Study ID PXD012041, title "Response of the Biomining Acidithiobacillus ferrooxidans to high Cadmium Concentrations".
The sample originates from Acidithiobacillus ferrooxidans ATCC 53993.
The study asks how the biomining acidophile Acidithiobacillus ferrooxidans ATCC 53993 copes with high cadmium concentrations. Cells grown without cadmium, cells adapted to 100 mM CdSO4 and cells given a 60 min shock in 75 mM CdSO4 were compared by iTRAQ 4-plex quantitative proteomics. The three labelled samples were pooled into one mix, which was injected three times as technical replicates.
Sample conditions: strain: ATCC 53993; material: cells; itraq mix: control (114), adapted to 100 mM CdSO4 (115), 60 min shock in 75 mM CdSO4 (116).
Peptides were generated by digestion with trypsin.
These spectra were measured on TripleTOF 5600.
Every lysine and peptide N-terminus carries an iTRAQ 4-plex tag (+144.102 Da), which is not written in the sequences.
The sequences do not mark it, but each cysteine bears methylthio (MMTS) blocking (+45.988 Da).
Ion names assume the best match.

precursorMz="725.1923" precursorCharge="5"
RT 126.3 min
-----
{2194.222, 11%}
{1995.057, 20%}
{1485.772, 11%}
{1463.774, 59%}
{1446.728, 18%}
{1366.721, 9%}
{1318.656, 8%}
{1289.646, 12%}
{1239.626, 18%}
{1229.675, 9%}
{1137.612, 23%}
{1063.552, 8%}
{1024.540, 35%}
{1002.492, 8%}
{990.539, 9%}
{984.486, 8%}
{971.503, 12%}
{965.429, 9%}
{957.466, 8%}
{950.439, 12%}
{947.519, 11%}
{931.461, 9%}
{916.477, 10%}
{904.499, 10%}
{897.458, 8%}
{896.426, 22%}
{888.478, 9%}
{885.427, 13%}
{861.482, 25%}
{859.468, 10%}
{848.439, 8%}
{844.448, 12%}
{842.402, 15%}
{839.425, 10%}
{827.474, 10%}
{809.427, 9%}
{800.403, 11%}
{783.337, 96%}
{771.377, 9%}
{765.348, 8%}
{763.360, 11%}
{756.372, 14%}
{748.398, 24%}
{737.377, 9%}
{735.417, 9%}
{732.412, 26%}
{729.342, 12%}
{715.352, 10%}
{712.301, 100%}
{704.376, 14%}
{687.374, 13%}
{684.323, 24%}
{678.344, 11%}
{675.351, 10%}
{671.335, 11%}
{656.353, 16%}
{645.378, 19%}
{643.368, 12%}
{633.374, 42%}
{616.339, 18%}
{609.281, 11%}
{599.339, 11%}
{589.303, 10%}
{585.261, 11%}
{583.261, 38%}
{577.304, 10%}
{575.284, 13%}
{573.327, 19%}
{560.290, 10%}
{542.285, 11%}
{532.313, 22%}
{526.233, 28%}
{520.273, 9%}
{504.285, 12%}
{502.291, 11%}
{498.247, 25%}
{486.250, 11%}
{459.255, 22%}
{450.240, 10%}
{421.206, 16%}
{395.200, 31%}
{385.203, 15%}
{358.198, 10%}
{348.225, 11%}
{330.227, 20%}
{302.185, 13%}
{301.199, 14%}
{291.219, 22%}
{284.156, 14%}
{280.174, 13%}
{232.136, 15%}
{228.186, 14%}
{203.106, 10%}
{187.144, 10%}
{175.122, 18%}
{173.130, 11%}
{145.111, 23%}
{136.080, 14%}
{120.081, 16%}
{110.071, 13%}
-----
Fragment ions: 232.136: b1, 395.200: b2, 498.247: a3, 526.233: b3, 532.313: int(TTGK), 583.261: b4, 616.339: y4-NH3, 633.374: y4, 675.351: y10-NH3 2+, 712.301: b5, 732.412: y17 3+, 748.398: y5, 783.337: b6, 844.448: y6-NH3, 861.482: y6, 888.478: y13-NH3 2+, 896.426: b7, 947.519: y14 2+, 965.429: b8-H2O, 1024.540: y7, 1137.612: y8, 1366.721: y10, 1463.774: y11
Best candidate: SYMGEALSTETLSITTGKPQTLYLDAKDR
Match confidence: fairly confident, 90%
Mods: only the fixed ones | Theoretical neutral mass: 3620.8973 Da | Bonds covered: 16 of 28 | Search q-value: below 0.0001 | Residues the ladder does not order: S8-L12, S13-T15, T16-K18, Q20-T21, A26-R29